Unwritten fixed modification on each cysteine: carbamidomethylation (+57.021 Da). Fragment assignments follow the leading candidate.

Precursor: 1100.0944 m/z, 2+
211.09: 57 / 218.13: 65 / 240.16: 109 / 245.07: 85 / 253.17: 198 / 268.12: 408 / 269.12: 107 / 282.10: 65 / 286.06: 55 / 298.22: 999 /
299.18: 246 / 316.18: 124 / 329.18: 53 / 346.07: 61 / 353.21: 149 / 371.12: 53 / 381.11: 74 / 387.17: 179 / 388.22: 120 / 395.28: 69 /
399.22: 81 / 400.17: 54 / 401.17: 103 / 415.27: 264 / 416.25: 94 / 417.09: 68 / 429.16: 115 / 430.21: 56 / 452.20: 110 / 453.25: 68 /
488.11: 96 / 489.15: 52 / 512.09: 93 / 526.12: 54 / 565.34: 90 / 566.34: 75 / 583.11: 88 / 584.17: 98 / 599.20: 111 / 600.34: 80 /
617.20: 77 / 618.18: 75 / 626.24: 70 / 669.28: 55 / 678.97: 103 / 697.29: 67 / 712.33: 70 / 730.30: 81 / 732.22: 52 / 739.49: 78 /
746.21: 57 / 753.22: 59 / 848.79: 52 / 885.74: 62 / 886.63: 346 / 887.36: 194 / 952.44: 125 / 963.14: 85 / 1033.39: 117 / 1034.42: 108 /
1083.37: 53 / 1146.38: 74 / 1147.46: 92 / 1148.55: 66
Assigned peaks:
y(2): 218.13
y(3): 346.07
y(5): 488.11
y(6): 617.20
y(7): 746.21
y(10): 1033.39
y(11): 1146.38
y(13)^2: 678.97
b(3): 298.22
b(4): 429.16
b(5): 526.12
b(6): 583.11
y(3)-NH3: 329.18
y(4)-H2O: 399.22
y(6)-H2O: 599.20
b(6)-H2O: 565.34
a(4): 401.17
Leading candidate: IAIMPGIFPIIADTEEAAQAK [0.98]
Molecular formula: C100H163N23O30S; Precursor mass error: +3.9 ppm; Bond coverage: 12 of 20; From protein: N-acetyl-S-(2-succino)cysteine monooxygenase (scmK, P54950); Protein's organism: Bacillus subtilis; Neutral mass: 2198.174 Da; Residues the ladder does not order: I1-I3, I7-F8, P9-I10, A12-T14, A20-K21

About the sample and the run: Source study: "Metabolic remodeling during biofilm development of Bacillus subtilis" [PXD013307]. Organism(s): Bacillus subtilis subsp. subtilis NCIB 3610 = ATCC 6051 = DSM 10. Experimental condition: strain: NCIB 3610; material: pellicle biofilm cells; time: 28 h. The protease used was trypsin. Fragmentation technique: HCD. Fragment masses are of low resolution, good to about 0.5 m/z.